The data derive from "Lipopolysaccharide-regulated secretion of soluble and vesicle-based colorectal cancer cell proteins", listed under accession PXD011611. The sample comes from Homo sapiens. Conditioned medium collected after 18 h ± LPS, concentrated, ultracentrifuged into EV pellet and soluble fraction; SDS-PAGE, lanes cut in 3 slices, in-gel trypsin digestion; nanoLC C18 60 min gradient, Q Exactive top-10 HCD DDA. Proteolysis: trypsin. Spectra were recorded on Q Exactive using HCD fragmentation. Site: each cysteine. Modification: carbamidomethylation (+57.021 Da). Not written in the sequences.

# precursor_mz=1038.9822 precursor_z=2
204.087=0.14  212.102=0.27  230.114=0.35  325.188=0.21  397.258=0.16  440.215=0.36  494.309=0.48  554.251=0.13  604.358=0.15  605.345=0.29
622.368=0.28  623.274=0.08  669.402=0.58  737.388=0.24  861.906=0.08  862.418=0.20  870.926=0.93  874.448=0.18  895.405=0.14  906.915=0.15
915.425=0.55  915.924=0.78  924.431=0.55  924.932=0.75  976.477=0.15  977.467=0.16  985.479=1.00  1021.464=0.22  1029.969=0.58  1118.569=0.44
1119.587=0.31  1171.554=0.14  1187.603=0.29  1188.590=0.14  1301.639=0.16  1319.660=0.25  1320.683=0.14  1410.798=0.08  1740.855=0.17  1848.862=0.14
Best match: TQP[+15.9949]NLDNCPFHDQPHLK
ID confidence: 0.35
Other possibilities: another sequence or form [0.65]
Neutral mass: 2075.950 Da
Interpreted peaks: {"397.258": "y3 +HLK", "494.309": "y4 +P", "622.368": "y5 +Q", "737.388": "y6 +D", "874.448": "y7 +H", "1118.569": "y9 +PF", "924.431": "y15^2", "230.114": "b2 +TQ", "605.345": "y5-NH3", "915.425": "y15-H2O^2", "915.924": "y15-NH3^2", "212.102": "b2-H2O", "1029.969": "prec-H2O^2", "924.932": "y15^2 13C"}